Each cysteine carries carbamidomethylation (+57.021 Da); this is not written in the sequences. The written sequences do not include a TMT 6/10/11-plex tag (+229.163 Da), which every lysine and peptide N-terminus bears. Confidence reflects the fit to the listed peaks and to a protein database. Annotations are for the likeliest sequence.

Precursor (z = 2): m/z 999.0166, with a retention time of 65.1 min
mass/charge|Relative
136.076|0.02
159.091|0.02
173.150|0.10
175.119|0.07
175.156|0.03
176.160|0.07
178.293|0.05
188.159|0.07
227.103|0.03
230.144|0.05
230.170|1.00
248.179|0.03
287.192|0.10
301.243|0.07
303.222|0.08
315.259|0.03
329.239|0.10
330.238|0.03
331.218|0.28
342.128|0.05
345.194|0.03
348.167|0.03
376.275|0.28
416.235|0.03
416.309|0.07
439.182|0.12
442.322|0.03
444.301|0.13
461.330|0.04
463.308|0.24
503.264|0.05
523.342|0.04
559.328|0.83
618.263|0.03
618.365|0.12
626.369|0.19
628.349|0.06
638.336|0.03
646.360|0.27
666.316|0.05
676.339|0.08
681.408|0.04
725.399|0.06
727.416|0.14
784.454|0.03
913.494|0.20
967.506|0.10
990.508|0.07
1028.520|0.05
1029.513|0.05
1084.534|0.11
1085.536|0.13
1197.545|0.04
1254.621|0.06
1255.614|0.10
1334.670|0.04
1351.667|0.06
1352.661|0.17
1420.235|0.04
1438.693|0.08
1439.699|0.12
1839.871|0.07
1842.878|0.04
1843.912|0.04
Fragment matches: y1 +K at 376.275 | y2 +S at 463.308 | y3 +Y at 626.369 | y4 +T at 727.416 | y5 +W at 913.494 | y6 +D at 1028.520 | y8 +PE at 1254.621 | y9 +P at 1351.667 | y9++ at 676.339 | y10 +S at 1438.693 | b1 +T at 331.218 | b2 +L at 444.301 | b3 +D at 559.328 | b4 +S at 646.360 | b8 at 1084.534 | b4-H2O at 628.349 | b5-H2O at 725.399 | a1 at 303.222 | a2 at 416.309 | a4 at 618.365 | prec-NH3++ at 990.508 | internal-PE at 227.103 | internal-PED at 342.128 | internal-PPED at 439.182 | immonium Y at 136.076 | immonium W at 159.091 | whole tag at 230.170 | b8 isotope at 1085.536 | y10 isotope at 1439.699
Shortlist:
* TLDSPPEDWTYSK - high
Modified residues: only the fixed ones
Calculated monoisotopic mass: 1996.0195 Da
Mass error: -0.4 ppm
Explained intensity: 72%
Bond coverage: 11 of 12
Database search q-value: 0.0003
Measured neutral mass: 1996.019 Da
Specificity: one end was not made by the enzyme

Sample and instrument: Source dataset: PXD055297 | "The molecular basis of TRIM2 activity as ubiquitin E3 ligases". Species listed for the study: Homo sapiens and Mus musculus. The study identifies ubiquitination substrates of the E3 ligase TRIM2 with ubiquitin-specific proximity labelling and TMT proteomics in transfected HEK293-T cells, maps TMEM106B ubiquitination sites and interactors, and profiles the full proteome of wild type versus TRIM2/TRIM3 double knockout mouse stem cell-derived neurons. Experimental condition: method: TMT isobaric labelling, high pH reversed-phase fractionation, nanoLC-MS/MS DDA; fraction: fraction 11. The sample was digested using trypsin. Fragmentation: HCD.